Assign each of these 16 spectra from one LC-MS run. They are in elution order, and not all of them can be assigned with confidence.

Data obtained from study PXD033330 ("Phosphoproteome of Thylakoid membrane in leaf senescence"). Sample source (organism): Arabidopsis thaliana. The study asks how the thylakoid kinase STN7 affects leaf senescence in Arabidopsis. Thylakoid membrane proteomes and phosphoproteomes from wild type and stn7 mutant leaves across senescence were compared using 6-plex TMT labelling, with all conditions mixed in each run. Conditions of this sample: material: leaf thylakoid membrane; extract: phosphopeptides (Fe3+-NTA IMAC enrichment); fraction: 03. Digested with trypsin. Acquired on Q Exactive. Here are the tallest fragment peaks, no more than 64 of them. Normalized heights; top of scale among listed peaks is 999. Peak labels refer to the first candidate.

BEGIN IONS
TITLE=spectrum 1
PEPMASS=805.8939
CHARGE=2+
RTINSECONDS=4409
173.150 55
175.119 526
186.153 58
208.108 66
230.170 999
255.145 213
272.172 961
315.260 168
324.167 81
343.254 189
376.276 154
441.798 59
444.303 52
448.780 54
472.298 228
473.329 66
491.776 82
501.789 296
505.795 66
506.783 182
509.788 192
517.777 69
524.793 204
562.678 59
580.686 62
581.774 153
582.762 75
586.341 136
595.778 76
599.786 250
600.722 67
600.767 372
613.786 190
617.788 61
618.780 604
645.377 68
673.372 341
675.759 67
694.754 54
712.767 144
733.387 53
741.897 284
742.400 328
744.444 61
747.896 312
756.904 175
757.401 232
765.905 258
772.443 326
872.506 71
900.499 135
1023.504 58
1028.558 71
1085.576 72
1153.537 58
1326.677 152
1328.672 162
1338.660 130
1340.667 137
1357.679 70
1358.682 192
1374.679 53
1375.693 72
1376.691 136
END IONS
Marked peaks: 175.119 -> y1, 272.172 -> y2, 343.254 -> b1, 472.298 -> b2, 586.341 -> b3, 673.372 -> b4, 772.443 -> b5, 900.499 -> b6, 1028.558 -> b7, 1085.576 -> b8, 255.145 -> y2-NH3, 315.260 -> a1, 444.303 -> a2, 645.377 -> a4, 744.444 -> a5, 872.506 -> a6, 756.904 -> precursor-H3PO4++, 230.170 -> cleaved tag, 757.401 -> precursor-H3PO4++ 13C
Ranked matches:
1. (tmt)-LENSVQQGSS(ph)PR | 0.95
2. (tmt)-LENSVQQGS(ph)SPR | 0.05
Positional isomers that this scan does not fully resolve.
Calculated monoisotopic mass: 1609.7664 Da
Intensity explained: 44%

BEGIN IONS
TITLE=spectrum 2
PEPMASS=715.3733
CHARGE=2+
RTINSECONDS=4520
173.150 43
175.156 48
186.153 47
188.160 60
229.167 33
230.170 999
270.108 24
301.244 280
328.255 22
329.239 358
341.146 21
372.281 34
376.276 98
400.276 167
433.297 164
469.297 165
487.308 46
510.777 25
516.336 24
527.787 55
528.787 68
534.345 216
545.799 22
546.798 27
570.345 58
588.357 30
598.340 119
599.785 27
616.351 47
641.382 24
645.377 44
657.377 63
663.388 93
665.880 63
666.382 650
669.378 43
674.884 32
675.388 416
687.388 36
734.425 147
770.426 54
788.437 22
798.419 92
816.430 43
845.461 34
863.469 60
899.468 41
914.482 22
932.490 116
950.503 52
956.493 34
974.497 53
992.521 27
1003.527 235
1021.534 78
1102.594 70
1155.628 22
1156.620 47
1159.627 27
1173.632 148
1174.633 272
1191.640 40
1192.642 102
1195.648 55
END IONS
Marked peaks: 376.276 -> y1, 433.297 -> y2, 534.345 -> y3, 663.388 -> y4, 734.425 -> y5, 863.469 -> y6, 329.239 -> b1, 400.276 -> b2, 516.336 -> y3-H2O, 645.377 -> y4-H2O, 845.461 -> y6-H2O, 932.490 -> y7-H3PO4, 1003.527 -> y8-H3PO4, 469.297 -> b3-H3PO4, 598.340 -> b4-H3PO4, 669.378 -> b5-H3PO4, 798.419 -> b6-H3PO4, 899.468 -> b7-H3PO4, 956.493 -> b8-H3PO4, 301.244 -> a1, 372.281 -> a2, 666.382 -> precursor-H3PO4++, 230.170 -> cleaved tag
Ranked matches:
1. (tmt)-VAS(ph)EAETGK(tmt) | 0.99
Calculated monoisotopic mass: 1428.7267 Da
Intensity explained: 63%
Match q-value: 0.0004

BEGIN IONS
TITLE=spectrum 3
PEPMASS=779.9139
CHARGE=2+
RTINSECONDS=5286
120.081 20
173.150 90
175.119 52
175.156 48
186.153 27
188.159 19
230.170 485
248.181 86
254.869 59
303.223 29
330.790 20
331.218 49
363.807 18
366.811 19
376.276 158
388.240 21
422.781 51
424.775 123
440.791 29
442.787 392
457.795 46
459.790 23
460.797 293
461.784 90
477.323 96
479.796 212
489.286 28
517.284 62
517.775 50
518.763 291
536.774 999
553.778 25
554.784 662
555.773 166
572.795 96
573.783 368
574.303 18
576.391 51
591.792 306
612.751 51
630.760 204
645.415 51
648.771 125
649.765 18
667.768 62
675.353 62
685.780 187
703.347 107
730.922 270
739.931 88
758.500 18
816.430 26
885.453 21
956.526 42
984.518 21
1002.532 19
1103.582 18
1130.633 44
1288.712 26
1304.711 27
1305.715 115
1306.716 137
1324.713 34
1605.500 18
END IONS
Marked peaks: 376.276 -> y1, 477.323 -> y2, 576.391 -> y3, 331.218 -> b1, 388.240 -> b2, 517.284 -> b3, 574.303 -> b4, 703.347 -> b5, 816.430 -> b6, 645.415 -> y4-H3PO4, 758.500 -> y5-H3PO4, 1130.633 -> y9-H3PO4, 885.453 -> b7-H3PO4, 984.518 -> b8-H3PO4, 303.223 -> a1, 489.286 -> a3, 675.353 -> a5, 730.922 -> precursor-H3PO4++, 230.170 -> cleaved tag
Ranked matches:
1. (tmt)-TGEGEIS(ph)VTK(tmt) | 0.90
Calculated monoisotopic mass: 1557.8057 Da
Intensity explained: 22%
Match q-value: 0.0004

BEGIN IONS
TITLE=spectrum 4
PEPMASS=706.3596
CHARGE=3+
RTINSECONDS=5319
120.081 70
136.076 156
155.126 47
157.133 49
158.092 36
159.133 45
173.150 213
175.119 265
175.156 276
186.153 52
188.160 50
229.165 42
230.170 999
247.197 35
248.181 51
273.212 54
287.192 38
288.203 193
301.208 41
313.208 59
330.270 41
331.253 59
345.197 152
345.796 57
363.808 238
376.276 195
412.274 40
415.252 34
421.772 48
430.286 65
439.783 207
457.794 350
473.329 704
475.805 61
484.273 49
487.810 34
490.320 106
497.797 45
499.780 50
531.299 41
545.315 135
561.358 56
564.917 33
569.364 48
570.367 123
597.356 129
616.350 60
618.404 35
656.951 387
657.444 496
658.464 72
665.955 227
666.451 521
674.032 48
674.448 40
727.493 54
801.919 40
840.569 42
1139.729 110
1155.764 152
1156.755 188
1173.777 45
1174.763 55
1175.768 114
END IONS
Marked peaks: 175.119 -> y1, 288.203 -> y2, 345.197 -> b1, 545.315 -> b3, 616.350 -> b4, 158.092 -> y1-NH3, 801.919 -> b11-H3PO4++, 430.286 -> a2, 230.170 -> cleaved tag
Ranked matches:
1. (tmt)-DLSASQDS(ph)TK(tmt)EELR | 0.40
2. (tmt)-DLSAS(ph)QDSTK(tmt)EELR | 0.35
3. (tmt)-DLSASQDST(ph)K(tmt)EELR | 0.15
Positional isomers that this scan does not fully resolve.

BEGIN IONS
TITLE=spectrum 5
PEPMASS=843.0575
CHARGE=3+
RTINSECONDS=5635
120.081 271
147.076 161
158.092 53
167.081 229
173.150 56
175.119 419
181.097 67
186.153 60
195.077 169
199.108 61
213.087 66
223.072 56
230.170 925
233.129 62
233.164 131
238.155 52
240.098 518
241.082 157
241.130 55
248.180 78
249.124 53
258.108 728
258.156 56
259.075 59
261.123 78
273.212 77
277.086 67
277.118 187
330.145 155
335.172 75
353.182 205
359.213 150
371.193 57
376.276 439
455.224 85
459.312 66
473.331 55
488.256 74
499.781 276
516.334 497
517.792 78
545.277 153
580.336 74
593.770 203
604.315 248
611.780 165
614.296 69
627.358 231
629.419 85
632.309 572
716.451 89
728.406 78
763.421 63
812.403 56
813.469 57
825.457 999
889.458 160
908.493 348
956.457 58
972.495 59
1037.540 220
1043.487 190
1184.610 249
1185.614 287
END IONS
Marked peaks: 376.276 -> y1, 580.336 -> y3, 359.213 -> b1, 488.256 -> b2, 545.277 -> b3, 632.309 -> b4, 459.312 -> y2-CH4SO, 516.334 -> y3-CH4SO, 629.419 -> y4-CH4SO, 716.451 -> y5-CH4SO, 763.421 -> y5-NH3, 614.296 -> b4-H2O, 812.403 -> b6-CH4SO, 956.457 -> b8-CH4SO, 1043.487 -> b9-CH4SO, 604.315 -> a4, 230.170 -> cleaved tag
Ranked matches:
1. (tmt)-EEGSPM(ox)SGSVSPY(ph)NSLGM(ox)K(tmt) | 0.50
2. (tmt)-EEGSPM(ox)SGSVS(ph)PYNSLGM(ox)K(tmt) | 0.15
3. (tmt)-EEGSPM(ox)SGSVSPYNS(ph)LGM(ox)K(tmt) | 0.10
4. (tmt)-EEGSPM(ox)S(ph)GSVSPYNSLGM(ox)K(tmt) | 0.10
Positional isomers that this scan does not fully resolve.

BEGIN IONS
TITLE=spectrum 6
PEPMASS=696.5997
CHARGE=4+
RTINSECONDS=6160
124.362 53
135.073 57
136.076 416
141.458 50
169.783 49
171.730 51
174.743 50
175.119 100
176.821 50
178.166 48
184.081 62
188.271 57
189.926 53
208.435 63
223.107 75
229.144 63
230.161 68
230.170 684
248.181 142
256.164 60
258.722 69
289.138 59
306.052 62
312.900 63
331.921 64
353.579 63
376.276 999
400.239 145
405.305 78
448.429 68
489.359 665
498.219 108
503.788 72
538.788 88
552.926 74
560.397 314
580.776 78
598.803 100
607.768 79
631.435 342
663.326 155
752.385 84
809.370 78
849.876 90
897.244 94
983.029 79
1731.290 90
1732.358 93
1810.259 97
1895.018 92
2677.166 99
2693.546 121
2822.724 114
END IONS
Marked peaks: 376.276 -> y1, 489.359 -> y2, 560.397 -> y3, 631.435 -> y4, 498.219 -> b2, 598.803 -> b6++, 663.326 -> b7++, 400.239 -> b2-H3PO4, 256.164 -> int. AAI, 136.076 -> imm. Y, 230.170 -> cleaved tag
Ranked matches:
1. (tmt)-TS(ph)PEK(tmt)DEM(ox)ATESYEAAIK(tmt) | 0.70
2. (tmt)-T(ph)SPEK(tmt)DEM(ox)ATESYEAAIK(tmt) | 0.20
Positional isomers that this scan does not fully resolve.

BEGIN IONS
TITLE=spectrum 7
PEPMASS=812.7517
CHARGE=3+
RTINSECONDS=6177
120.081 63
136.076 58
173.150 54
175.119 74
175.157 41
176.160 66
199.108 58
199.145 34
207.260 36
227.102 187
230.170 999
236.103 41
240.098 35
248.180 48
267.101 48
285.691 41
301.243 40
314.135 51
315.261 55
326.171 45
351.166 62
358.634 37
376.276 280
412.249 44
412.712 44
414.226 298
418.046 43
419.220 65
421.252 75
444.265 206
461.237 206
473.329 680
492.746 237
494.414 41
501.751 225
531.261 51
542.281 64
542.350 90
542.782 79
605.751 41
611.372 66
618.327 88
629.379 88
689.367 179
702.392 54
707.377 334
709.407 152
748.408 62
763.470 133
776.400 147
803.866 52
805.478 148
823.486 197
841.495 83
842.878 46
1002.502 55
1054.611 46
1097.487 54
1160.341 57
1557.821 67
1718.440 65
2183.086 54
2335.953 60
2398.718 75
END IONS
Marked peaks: 376.276 -> y1, 473.329 -> y2, 412.712 -> y5++, 461.237 -> y6++, 444.265 -> b2, 618.327 -> b4, 689.367 -> b5, 776.400 -> b6, 1002.502 -> b8, 542.350 -> y3-H3PO4, 629.379 -> y4-H3PO4, 823.486 -> y6-H3PO4, 412.249 -> y6-H3PO4++, 301.243 -> a1, 748.408 -> a6, 314.135 -> int. SPE, 326.171 -> int. PEV, 230.170 -> cleaved tag
Ranked matches:
1. (tmt)-VDSSASPEVVSDLPPSS(ph)PK(tmt) | 0.90
2. (tmt)-VDSSASPEVVSDLPPS(ph)SPK(tmt) | 0.05
Positional isomers that this scan does not fully resolve.
Calculated monoisotopic mass: 2435.2238 Da
Intensity explained: 48%

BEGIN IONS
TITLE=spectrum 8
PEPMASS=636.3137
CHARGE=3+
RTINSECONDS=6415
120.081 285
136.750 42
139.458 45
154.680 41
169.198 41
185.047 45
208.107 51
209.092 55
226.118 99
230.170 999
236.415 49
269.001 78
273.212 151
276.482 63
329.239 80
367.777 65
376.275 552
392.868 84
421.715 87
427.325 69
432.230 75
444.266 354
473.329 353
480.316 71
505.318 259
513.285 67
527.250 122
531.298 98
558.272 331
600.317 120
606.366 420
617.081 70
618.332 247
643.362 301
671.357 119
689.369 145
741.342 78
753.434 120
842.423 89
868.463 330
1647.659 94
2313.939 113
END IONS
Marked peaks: 376.275 -> y1, 505.318 -> y2, 606.366 -> y3, 753.434 -> y4, 868.463 -> y5, 432.230 -> b2, 689.369 -> y11-H3PO4++, 558.272 -> b4-H3PO4, 671.357 -> b5-H3PO4, 842.423 -> b7-H3PO4, 120.081 -> imm. F, 230.170 -> cleaved tag
Ranked matches:
1. (tmt)-SDS(ph)GINGVDFTEK(tmt) | 0.98
Calculated monoisotopic mass: 1905.9127 Da
Intensity explained: 54%
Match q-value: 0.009

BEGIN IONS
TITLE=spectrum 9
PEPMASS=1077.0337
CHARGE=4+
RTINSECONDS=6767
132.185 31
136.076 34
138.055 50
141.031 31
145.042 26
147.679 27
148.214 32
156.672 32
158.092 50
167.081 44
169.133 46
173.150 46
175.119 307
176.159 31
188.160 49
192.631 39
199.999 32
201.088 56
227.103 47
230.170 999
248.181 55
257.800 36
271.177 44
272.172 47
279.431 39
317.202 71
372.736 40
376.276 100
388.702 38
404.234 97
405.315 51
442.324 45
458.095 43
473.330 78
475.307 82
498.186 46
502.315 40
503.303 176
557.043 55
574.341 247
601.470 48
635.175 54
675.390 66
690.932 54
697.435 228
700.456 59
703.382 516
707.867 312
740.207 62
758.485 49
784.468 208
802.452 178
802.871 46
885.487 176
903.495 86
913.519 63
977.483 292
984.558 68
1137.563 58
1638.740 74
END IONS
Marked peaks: 175.119 -> y1, 697.435 -> y7, 784.468 -> y8, 707.867 -> y13++, 977.483 -> y18++, 317.202 -> b1, 404.234 -> b2, 503.303 -> b3, 574.341 -> b4, 703.382 -> b5, 802.452 -> b6, 903.495 -> b7, 158.092 -> y1-NH3, 271.177 -> y2-NH3, 885.487 -> b7-H2O, 984.558 -> b8-H2O, 475.307 -> a3, 675.390 -> a5, 201.088 -> int. AE, 227.103 -> int. EP, 136.076 -> imm. Y, 230.170 -> cleaved tag
Ranked matches:
1. (tmt)-SSVAEVTVPSS(ph)PYK(tmt)HEDPTEPDSREEESPALGAIR | 0.60
2. (tmt)-SSVAEVTVPS(ph)SPYK(tmt)HEDPTEPDSREEESPALGAIR | 0.20
3. (tmt)-SSVAEVTVPSSPY(ph)K(tmt)HEDPTEPDSREEESPALGAIR | 0.10
Positional isomers that this scan does not fully resolve.

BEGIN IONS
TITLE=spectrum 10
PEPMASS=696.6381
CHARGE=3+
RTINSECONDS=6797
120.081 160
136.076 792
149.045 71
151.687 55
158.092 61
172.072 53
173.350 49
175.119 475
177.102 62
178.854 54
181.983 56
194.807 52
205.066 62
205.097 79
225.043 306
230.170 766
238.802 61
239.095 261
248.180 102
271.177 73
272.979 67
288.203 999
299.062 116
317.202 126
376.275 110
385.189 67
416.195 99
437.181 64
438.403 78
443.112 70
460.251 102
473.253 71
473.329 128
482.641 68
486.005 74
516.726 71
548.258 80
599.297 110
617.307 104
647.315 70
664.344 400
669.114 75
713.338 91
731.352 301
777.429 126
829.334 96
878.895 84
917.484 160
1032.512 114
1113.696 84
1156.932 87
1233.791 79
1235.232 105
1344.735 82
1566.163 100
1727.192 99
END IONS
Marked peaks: 175.119 -> y1, 288.203 -> y2, 460.251 -> y4, 664.344 -> y6, 777.429 -> y7, 317.202 -> b1, 829.334 -> b6, 158.092 -> y1-NH3, 271.177 -> y2-NH3, 647.315 -> y6-NH3, 917.484 -> y9-CH4SO, 1032.512 -> y10-CH4SO, 473.253 -> b3-H3PO4, 617.307 -> b5-H3PO4, 731.352 -> b6-H3PO4, 172.072 -> int. GN, 177.102 -> int. GF-CO, 205.066 -> int. GM(ox), 205.097 -> int. GF, 120.081 -> imm. F, 136.076 -> imm. Y, 230.170 -> cleaved tag
Ranked matches:
1. (tmt)-SSS(ph)SGNYDGM(ox)LGFGDLR | 0.40
2. (tmt)-SS(ph)SSGNYDGM(ox)LGFGDLR | 0.35
3. (tmt)-SSSS(ph)GNYDGM(ox)LGFGDLR | 0.25
Positional isomers that this scan does not fully resolve.

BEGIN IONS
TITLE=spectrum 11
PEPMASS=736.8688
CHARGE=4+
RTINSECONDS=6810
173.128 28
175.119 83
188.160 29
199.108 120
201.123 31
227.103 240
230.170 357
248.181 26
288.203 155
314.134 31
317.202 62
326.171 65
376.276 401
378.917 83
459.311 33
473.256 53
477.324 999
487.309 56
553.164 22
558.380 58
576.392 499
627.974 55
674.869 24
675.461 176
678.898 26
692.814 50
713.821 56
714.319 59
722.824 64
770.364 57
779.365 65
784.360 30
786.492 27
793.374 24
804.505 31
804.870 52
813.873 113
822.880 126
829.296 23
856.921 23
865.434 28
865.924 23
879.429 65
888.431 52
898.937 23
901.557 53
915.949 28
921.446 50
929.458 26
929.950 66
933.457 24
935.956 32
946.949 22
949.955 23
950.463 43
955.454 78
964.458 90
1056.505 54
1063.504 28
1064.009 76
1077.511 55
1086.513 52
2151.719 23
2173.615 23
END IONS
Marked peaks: 376.276 -> y1, 477.324 -> y2, 576.392 -> y3, 675.461 -> y4, 804.505 -> y5, 901.557 -> y6, 714.319 -> b16+++, 459.311 -> y2-H2O, 558.380 -> y3-H2O, 786.492 -> y5-H2O, 829.296 -> b7-H3PO4, 722.824 -> b10-H3PO4++, 779.365 -> b11-H3PO4++, 822.880 -> b12-H3PO4++, 879.429 -> b13-H3PO4++, 929.950 -> b14-H3PO4++, 1086.513 -> b17-H3PO4++, 173.128 -> int. LS-CO, 199.108 -> int. PE-CO, 201.123 -> int. LS, 227.103 -> int. PE, 314.134 -> int. SPE, 326.171 -> int. PEV, 487.309 -> int. EK(tmt), 230.170 -> cleaved tag
Ranked matches:
1. (ac)-SS(ph)DDERDEK(tmt)ELSLTSPEVVTK(tmt) | 0.60
2. (ac)-S(ph)SDDERDEK(tmt)ELSLTSPEVVTK(tmt) | 0.35
Positional isomers that this scan does not fully resolve.
Species: Arabidopsis thaliana

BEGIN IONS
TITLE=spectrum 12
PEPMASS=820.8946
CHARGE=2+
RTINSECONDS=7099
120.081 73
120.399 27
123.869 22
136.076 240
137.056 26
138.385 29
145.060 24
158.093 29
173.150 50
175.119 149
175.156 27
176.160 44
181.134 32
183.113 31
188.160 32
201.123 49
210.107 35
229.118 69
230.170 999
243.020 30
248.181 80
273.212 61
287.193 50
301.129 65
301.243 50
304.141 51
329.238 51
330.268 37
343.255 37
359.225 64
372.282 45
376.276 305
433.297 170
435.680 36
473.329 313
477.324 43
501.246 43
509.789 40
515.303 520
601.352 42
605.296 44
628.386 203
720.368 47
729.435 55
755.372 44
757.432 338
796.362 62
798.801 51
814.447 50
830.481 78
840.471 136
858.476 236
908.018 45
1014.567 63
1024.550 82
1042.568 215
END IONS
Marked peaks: 287.193 -> b1, 515.303 -> b3, 628.386 -> b4, 757.432 -> b5, 858.476 -> b6, 1042.568 -> b8, 201.123 -> y2-H3PO4, 501.246 -> y4-H3PO4, 840.471 -> b6-H2O, 1024.550 -> b8-H2O, 372.282 -> a2, 729.435 -> a5, 830.481 -> a6, 1014.567 -> a8, 136.076 -> imm. Y, 230.170 -> cleaved tag
Ranked matches:
1. (tmt)-GLDIETPSHYT(ph)V | 0.95
Calculated monoisotopic mass: 1639.7698 Da
Intensity explained: 57%

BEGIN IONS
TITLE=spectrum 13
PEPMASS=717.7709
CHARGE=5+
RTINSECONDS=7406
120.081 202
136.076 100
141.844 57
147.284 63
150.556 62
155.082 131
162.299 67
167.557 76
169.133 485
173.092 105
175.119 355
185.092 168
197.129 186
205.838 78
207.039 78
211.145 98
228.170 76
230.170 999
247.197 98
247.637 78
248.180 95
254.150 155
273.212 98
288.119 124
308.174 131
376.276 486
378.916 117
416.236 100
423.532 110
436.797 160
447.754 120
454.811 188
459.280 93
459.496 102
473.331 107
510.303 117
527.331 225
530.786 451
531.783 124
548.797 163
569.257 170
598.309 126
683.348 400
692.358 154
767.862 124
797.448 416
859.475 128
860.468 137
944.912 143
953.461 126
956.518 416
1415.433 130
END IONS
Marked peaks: 175.119 -> y1, 527.331 -> y5, 956.518 -> y10, 308.174 -> b3++, 767.862 -> b12++, 510.303 -> y5-NH3, 598.309 -> b3-NH3, 797.448 -> b5-H3PO4, 447.754 -> b6-H3PO4++, 683.348 -> b11-H3PO4++, 254.150 -> int. PGV, 288.119 -> int. TAD, 569.257 -> int. PPSTAD, 230.170 -> cleaved tag
Ranked matches:
1. (tmt)-NRDLS(ph)PPSTADAVNVTATDVPVVPSSSAPGVVR | 0.85
Calculated monoisotopic mass: 3583.8086 Da
Intensity explained: 42%

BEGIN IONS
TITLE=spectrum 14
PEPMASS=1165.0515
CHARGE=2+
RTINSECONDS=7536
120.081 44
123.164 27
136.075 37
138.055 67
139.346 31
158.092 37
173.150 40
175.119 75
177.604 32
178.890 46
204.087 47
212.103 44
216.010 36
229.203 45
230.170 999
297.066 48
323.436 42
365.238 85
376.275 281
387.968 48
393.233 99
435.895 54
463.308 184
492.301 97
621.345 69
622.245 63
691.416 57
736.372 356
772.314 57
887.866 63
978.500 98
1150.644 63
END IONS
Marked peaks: 376.275 -> y1, 463.308 -> y2, 691.416 -> y4, 393.233 -> b1, 492.301 -> b2, 621.345 -> b3, 736.372 -> b4, 978.500 -> b6, 365.238 -> a1, 120.081 -> imm. F, 136.075 -> imm. Y, 230.170 -> cleaved tag
Ranked matches:
1. (tmt)-YVEDLESGFSS(ph)DVESK(tmt) | 0.35
2. (tmt)-YVEDLESGFS(ph)SDVESK(tmt) | 0.35
3. (tmt)-YVEDLES(ph)GFSSDVESK(tmt) | 0.30
Positional isomers that this scan does not fully resolve.

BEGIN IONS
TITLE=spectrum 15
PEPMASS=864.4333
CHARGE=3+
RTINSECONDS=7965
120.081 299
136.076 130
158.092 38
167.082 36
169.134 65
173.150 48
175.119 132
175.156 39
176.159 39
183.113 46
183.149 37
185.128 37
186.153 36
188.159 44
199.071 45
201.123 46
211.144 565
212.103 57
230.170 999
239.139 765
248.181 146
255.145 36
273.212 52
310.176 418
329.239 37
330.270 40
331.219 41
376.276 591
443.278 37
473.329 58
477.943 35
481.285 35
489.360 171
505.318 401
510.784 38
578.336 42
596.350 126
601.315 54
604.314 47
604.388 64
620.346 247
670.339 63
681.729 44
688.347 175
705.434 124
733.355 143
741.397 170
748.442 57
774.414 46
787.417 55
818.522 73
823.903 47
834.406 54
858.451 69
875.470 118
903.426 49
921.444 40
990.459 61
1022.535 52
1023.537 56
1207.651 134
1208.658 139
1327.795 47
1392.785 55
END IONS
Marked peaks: 376.276 -> y1, 489.360 -> y2, 604.388 -> y3, 705.434 -> y4, 818.522 -> y5, 604.314 -> b4, 733.355 -> b5, 834.406 -> b6, 921.444 -> b7, 903.426 -> b7-H2O, 990.459 -> b8-H3PO4, 273.212 -> a1, 230.170 -> cleaved tag
Ranked matches:
1. (tmt)-ASSEETSS(ph)IDTNELITDLK(tmt) | 0.50
2. (tmt)-ASSEETSSIDT(ph)NELITDLK(tmt) | 0.30
3. (tmt)-ASSEETS(ph)SIDTNELITDLK(tmt) | 0.15
Positional isomers that this scan does not fully resolve.

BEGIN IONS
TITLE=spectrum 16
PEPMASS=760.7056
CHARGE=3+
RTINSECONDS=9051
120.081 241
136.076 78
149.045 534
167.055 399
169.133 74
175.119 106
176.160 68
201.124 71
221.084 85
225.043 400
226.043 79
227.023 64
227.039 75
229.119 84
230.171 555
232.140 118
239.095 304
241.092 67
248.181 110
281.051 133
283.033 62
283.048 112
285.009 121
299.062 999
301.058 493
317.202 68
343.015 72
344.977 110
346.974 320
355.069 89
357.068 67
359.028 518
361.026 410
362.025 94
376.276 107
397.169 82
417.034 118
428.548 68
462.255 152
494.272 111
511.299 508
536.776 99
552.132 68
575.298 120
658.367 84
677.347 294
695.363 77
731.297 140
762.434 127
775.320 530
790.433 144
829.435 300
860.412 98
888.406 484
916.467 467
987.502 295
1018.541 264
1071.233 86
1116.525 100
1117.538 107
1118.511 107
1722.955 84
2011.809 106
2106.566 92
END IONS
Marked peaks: 175.119 -> y1, 232.140 -> y2, 575.298 -> y5, 317.202 -> b1, 775.320 -> b4, 888.406 -> b5, 1116.525 -> b7, 511.299 -> y5-CH4SO, 658.367 -> y6-CH4SO, 829.435 -> y8-CH4SO, 916.467 -> y9-CH4SO, 987.502 -> y10-CH4SO, 462.255 -> b2-H2O, 677.347 -> b4-H3PO4, 790.433 -> b5-H3PO4, 1018.541 -> b7-H3PO4, 860.412 -> a5, 120.081 -> imm. F, 136.076 -> imm. Y, 230.171 -> cleaved tag, 1117.538 -> b7 13C
Ranked matches:
1. (tmt)-SYT(ph)NLLDLASGNFPVM(ox)GR | 0.80
2. (tmt)-S(ph)YTNLLDLASGNFPVM(ox)GR | 0.10
Positional isomers that this scan does not fully resolve.
Species: Arabidopsis thaliana